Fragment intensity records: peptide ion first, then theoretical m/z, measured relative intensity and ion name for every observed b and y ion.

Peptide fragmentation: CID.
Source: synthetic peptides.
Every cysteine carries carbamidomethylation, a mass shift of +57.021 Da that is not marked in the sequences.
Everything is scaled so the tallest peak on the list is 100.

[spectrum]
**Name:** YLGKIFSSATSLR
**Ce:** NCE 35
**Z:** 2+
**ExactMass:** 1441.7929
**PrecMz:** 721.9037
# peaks
<277.155, 5> <b2>
<288.203, 1> <y2>
<317.680, 1> <y6++>
<334.176, 3> <b3>
<375.235, 3> <y3>
<405.231, 1> <b7++>
<462.271, 14> <b4>
<476.283, 5> <y4>
<484.266, 1> <b9++>
<491.272, 1> <y9++>
<534.790, 1> <b10++>
<547.320, 10> <y5>
<555.319, 8> <y10++>
<575.355, 38> <b5>
<578.306, 1> <b11++>
<583.830, 42> <y11++>
<634.352, 14> <y6>
<640.372, 8> <y12++>
<721.384, 1> <y7>
<722.424, 1> <b6>
<809.456, 5> <b7>
<868.452, 100> <y8>
<896.488, 2> <b8>
<967.525, 3> <b9>
<981.536, 74> <y9>
<1068.572, 2> <b10>
<1109.631, 2> <y10>
<1155.604, 1> <b11>
<1166.653, 13> <y11>
<1268.688, 1> <b12>
<1279.737, 1> <y12>

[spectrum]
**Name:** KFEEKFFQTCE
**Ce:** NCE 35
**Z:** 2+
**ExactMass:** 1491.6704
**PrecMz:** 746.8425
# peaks
<276.171, 13> <b2>
<308.091, 36> <y2>
<405.213, 17> <b3>
<409.139, 50> <y3>
<478.747, 1> <b7++>
<480.218, 2> <y7++>
<534.256, 25> <b4>
<537.197, 20> <y4>
<542.777, 4> <b8++>
<544.740, 2> <y8++>
<593.301, 9> <b9++>
<609.261, 6> <y9++>
<662.351, 59> <b5>
<673.316, 59> <b10++>
<682.795, 32> <y10++>
<684.266, 40> <y5>
<809.419, 43> <b6>
<831.334, 28> <y6>
<956.488, 67> <b7>
<959.429, 38> <y7>
<1084.546, 100> <b8>
<1088.472, 47> <y8>
<1185.594, 56> <b9>
<1217.514, 46> <y9>
<1345.625, 1> <b10>
<1364.583, 78> <y10>

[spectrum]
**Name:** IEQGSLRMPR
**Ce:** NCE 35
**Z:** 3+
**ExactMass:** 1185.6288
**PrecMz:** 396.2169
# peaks
<175.119, 5> <y1>
<202.110, 2> <y3++>
<243.134, 20> <b2>
<272.172, 1> <y2>
<280.160, 1> <y4++>
<336.702, 1> <y5++>
<371.193, 4> <b3>
<380.218, 3> <y6++>
<403.212, 2> <y3>
<408.729, 16> <y7++>
<428.214, 2> <b4>
<458.239, 1> <b8++>
<472.758, 100> <y8++>
<506.766, 2> <b9++>
<515.246, 4> <b5>
<537.280, 42> <y9++>
<559.313, 1> <y4>
<628.330, 1> <b6>
<672.397, 1> <y5>
<759.429, 1> <y6>
<816.451, 1> <y7>
<915.472, 1> <b8>

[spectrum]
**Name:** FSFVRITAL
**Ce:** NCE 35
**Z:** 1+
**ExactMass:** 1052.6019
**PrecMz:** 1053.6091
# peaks
<382.176, 8> <b3>
<417.271, 4> <y4>
<481.245, 11> <b4>
<573.372, 11> <y5>
<637.346, 91> <b5>
<672.440, 13> <y6>
<750.430, 13> <b6>
<819.509, 10> <y7>
<851.477, 16> <b7>
<906.541, 6> <y8>
<922.515, 100> <b8>

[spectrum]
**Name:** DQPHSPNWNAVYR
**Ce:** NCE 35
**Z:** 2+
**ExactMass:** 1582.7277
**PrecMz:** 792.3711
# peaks
<244.093, 2> <b2>
<331.648, 1> <b6++>
<338.182, 2> <y2>
<341.146, 1> <b3>
<437.251, 1> <y3>
<461.730, 1> <y7++>
<478.204, 7> <b4>
<508.288, 2> <y4>
<510.257, 1> <y8++>
<553.773, 1> <y9++>
<565.237, 14> <b5>
<574.249, 1> <b10++>
<622.302, 15> <y10++>
<622.331, 15> <y5>
<662.289, 35> <b6>
<670.828, 100> <y11++>
<705.315, 1> <b12++>
<734.858, 15> <y12++>
<776.332, 1> <b7>
<808.410, 2> <y6>
<922.453, 1> <y7>
<962.411, 1> <b8>
<1019.506, 54> <y8>
<1076.454, 1> <b9>
<1106.538, 38> <y9>
<1147.492, 1> <b10>
<1243.597, 6> <y10>
<1246.560, 2> <b11>
<1340.649, 5> <y11>
<1409.623, 1> <b12>

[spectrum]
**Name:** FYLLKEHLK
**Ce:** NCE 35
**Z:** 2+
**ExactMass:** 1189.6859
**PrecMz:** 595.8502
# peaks
<260.197, 10> <y2>
<263.653, 1> <y4++>
<311.139, 74> <b2>
<327.700, 3> <y5++>
<333.205, 1> <b5++>
<384.242, 2> <y6++>
<397.256, 17> <y3>
<424.223, 57> <b3>
<440.784, 62> <y7++>
<466.255, 8> <b7++>
<522.316, 47> <y8++>
<522.797, 47> <b8++>
<526.298, 50> <y4>
<537.307, 14> <b4>
<654.393, 77> <y5>
<665.402, 4> <b5>
<767.477, 95> <y6>
<794.445, 20> <b6>
<880.561, 100> <y7>
<931.504, 24> <b7>
<1043.625, 3> <y8>
<1044.588, 50> <b8>

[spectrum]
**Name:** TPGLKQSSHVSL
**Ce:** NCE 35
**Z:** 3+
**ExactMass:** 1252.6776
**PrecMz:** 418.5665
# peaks
<110.071, 1> <imm. H>
<132.102, 6> <y1>
<199.108, 10> <b2>
<219.134, 18> <y2>
<228.134, 1> <y4++>
<249.158, 1> <b5++>
<256.129, 1> <b3>
<313.187, 2> <b6++>
<315.166, 1> <y6++>
<318.202, 3> <y3>
<356.703, 2> <b7++>
<369.213, 32> <b4>
<379.196, 31> <y7++>
<400.219, 5> <b8++>
<443.243, 4> <y8++>
<455.261, 6> <y4>
<468.749, 24> <b9++>
<497.308, 7> <b5>
<499.785, 6> <y9++>
<518.283, 44> <b10++>
<528.296, 100> <y10++>
<542.293, 3> <y5>
<561.799, 71> <b11++>
<576.822, 75> <y11++>
<625.367, 1> <b6>
<629.325, 7> <y6>
<712.399, 1> <b7>
<757.384, 1> <y7>
<799.431, 1> <b8>
<885.479, 1> <y8>
<936.490, 1> <b9>
<998.563, 1> <y9>

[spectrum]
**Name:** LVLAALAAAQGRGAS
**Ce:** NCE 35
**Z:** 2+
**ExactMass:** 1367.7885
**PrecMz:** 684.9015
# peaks
<213.160, 1> <b2>
<234.108, 1> <y3>
<326.244, 1> <b3>
<390.210, 4> <y4>
<397.281, 1> <b4>
<447.231, 16> <y5>
<451.246, 1> <y10++>
<468.318, 3> <b5>
<522.283, 1> <y12++>
<568.351, 26> <b12++>
<575.290, 15> <y6>
<578.825, 1> <y13++>
<581.402, 11> <b6>
<596.862, 76> <b13++>
<628.359, 2> <y14++>
<632.380, 100> <b14++>
<646.327, 13> <y7>
<652.439, 12> <b7>
<717.364, 12> <y8>
<723.476, 14> <b8>
<788.401, 8> <y9>
<794.513, 16> <b9>
<901.485, 4> <y10>
<922.572, 12> <b10>
<972.522, 2> <y11>
<979.594, 5> <b11>
<1043.559, 1> <y12>
<1135.695, 14> <b12>
<1156.643, 1> <y13>
<1192.716, 4> <b13>
<1255.712, 1> <y14>
<1263.753, 1> <b14>

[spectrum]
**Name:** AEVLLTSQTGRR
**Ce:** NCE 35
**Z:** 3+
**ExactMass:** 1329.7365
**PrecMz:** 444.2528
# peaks
<166.114, 1> <y2++>
<175.119, 1> <y1>
<201.087, 18> <b2>
<245.148, 1> <y4++>
<300.155, 7> <b3>
<309.178, 1> <y5++>
<331.220, 1> <y2>
<352.694, 5> <y6++>
<388.242, 1> <y3>
<403.217, 8> <y7++>
<413.239, 5> <b4>
<459.759, 16> <y8++>
<489.289, 1> <y4>
<516.301, 41> <y9++>
<526.324, 2> <b5>
<565.836, 100> <y10++>
<578.820, 1> <b11++>
<627.371, 1> <b6>
<630.357, 5> <y11++>
<704.380, 1> <y6>
<714.403, 1> <b7>
<805.427, 1> <y7>
<842.462, 1> <b8>
<918.512, 1> <y8>
<943.509, 1> <b9>

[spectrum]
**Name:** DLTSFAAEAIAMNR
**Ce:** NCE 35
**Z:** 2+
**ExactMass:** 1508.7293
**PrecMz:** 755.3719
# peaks
<229.118, 1> <b2>
<289.162, 17> <y2>
<330.166, 4> <b3>
<417.198, 2> <b4>
<420.202, 43> <y3>
<438.224, 2> <y8++>
<491.239, 100> <y4>
<547.277, 3> <y10++>
<564.266, 4> <b5>
<604.324, 31> <y5>
<635.304, 9> <b6>
<641.316, 11> <y12++>
<675.361, 32> <y6>
<697.858, 14> <y13++>
<804.403, 20> <y7>
<835.383, 14> <b8>
<875.440, 22> <y8>
<906.420, 29> <b9>
<946.477, 24> <y9>
<1019.504, 54> <b10>
<1090.542, 48> <b11>
<1093.546, 10> <y10>
<1180.578, 12> <y11>
<1221.582, 16> <b12>
<1281.626, 1> <y12>
<1335.625, 10> <b13>
<1394.710, 1> <y13>

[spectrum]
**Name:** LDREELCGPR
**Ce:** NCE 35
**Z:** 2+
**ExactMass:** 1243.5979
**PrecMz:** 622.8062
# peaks
<175.119, 1> <y1>
<229.118, 1> <b2>
<272.172, 1> <y2>
<301.658, 1> <y5++>
<322.156, 1> <b5++>
<329.193, 4> <y3>
<366.179, 1> <y6++>
<378.698, 1> <b6++>
<385.219, 3> <b3>
<430.700, 1> <y7++>
<458.713, 1> <b7++>
<489.224, 6> <y4>
<508.751, 100> <y8++>
<514.262, 3> <b4>
<566.264, 3> <y9++>
<602.308, 19> <y5>
<643.305, 10> <b5>
<731.350, 9> <y6>
<756.389, 5> <b6>
<860.393, 14> <y7>
<916.419, 5> <b7>
<973.441, 6> <b8>
<1016.494, 1> <y8>
<1070.494, 2> <b9>

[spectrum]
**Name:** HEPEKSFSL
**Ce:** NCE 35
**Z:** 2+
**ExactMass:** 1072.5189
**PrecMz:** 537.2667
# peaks
<219.134, 3> <y2>
<247.106, 1> <b4++>
<267.109, 48> <b2>
<291.168, 1> <y5++>
<311.153, 1> <b5++>
<354.669, 1> <b6++>
<364.162, 1> <b3>
<366.202, 1> <y3>
<404.216, 1> <y7++>
<428.203, 4> <b7++>
<471.719, 5> <b8++>
<493.204, 3> <b4>
<581.329, 2> <y5>
<621.299, 3> <b5>
<708.331, 1> <b6>
<710.372, 1> <y6>
<807.425, 100> <y7>
<855.400, 3> <b7>
<936.467, 7> <y8>
<942.432, 1> <b8>

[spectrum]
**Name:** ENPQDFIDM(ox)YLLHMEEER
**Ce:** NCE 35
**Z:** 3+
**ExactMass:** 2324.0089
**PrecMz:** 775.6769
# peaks
<244.093, 3> <b2>
<281.627, 1> <y4++>
<304.162, 2> <y2>
<341.146, 10> <b3>
<347.147, 1> <y5++>
<415.677, 4> <y6++>
<433.204, 2> <y3>
<469.204, 1> <b4>
<472.219, 3> <y7++>
<528.761, 4> <y8++>
<562.247, 2> <y4>
<584.231, 2> <b5>
<610.292, 7> <y9++>
<683.810, 8> <y10++>
<693.287, 19> <y5>
<731.299, 8> <b6>
<741.324, 51> <y11++>
<797.866, 53> <y12++>
<816.872, 1> <b13++>
<830.346, 2> <y6>
<844.384, 1> <b7>
<871.400, 57> <y13++>
<882.392, 2> <b14++>
<928.913, 55> <y14++>
<943.430, 3> <y7>
<959.411, 2> <b8>
<992.943, 10> <y15++>
<1011.435, 3> <b16++>
<1041.469, 100> <y16++>
<1056.514, 1> <y8>
<1075.956, 2> <b17++>
<1098.490, 2> <y17++>
<1106.446, 4> <b9>
<1219.578, 1> <y9>
<1269.509, 1> <b10>
<1366.613, 1> <y10>
<1382.593, 1> <b11>

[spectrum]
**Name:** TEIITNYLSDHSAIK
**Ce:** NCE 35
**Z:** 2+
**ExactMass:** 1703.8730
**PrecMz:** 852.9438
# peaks
<260.197, 3> <y2>
<331.234, 6> <y3>
<344.182, 27> <b3>
<379.196, 1> <y7++>
<418.266, 10> <y4>
<435.738, 1> <y8++>
<457.266, 9> <b4>
<555.325, 25> <y5>
<558.313, 6> <b5>
<574.291, 5> <y10++>
<624.815, 21> <y11++>
<644.314, 4> <b11++>
<670.352, 20> <y6>
<672.356, 16> <b6>
<681.357, 38> <y12++>
<723.349, 6> <b13++>
<737.899, 64> <y13++>
<757.384, 63> <y7>
<802.420, 4> <y14++>
<835.420, 42> <b7>
<870.468, 55> <y8>
<948.504, 8> <b8>
<1033.531, 47> <y9>
<1035.536, 5> <b9>
<1147.574, 58> <y10>
<1150.563, 4> <b10>
<1248.622, 100> <y11>
<1287.622, 11> <b11>
<1361.706, 34> <y12>
<1374.654, 8> <b12>
<1445.691, 13> <b13>
<1474.790, 4> <y13>
<1558.775, 25> <b14>